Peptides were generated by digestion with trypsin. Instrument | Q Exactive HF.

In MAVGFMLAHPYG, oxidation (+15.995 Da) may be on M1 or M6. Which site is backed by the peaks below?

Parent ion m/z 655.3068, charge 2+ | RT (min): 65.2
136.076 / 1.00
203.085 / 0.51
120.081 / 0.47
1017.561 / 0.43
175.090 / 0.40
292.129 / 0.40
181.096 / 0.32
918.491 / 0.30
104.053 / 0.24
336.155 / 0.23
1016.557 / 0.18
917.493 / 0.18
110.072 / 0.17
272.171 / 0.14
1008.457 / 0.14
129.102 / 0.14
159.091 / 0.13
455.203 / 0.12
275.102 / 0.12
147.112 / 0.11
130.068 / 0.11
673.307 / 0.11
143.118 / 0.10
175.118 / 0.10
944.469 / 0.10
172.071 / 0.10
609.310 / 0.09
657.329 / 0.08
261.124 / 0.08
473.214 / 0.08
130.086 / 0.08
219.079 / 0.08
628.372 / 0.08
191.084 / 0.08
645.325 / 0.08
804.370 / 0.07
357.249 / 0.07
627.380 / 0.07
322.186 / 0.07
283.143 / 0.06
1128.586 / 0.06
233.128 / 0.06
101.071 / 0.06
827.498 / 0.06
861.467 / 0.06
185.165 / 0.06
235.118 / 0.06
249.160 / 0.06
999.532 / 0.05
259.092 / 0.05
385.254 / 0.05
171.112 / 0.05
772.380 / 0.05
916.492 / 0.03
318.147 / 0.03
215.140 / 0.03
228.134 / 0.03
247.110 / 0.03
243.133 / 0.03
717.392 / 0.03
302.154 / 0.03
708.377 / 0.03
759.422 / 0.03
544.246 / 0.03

The signal assigned to b2 at 203.085, y7 at 804.370 and y9 at 1008.457 is compatible with M6 and not with M1. The peptide is MAVGFM(+15.99)LAHPYG; the site is M6.

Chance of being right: 99%
Peak labels:
104.053 M immonium
110.072 H immonium
120.081 F immonium
136.076 Y immonium
143.118 int(AV-CO)
171.112 int(AV)
175.090 a2
203.085 b2
228.134 int(AVG)
235.118 int(HP)
261.124 int(M(+15.99)L)
302.154 b3
318.147 y3-H2O
322.186 int(LAH)
336.155 y3
455.203 y4-H2O
473.214 y4
544.246 y5
657.329 y6
804.370 y7
1008.457 y9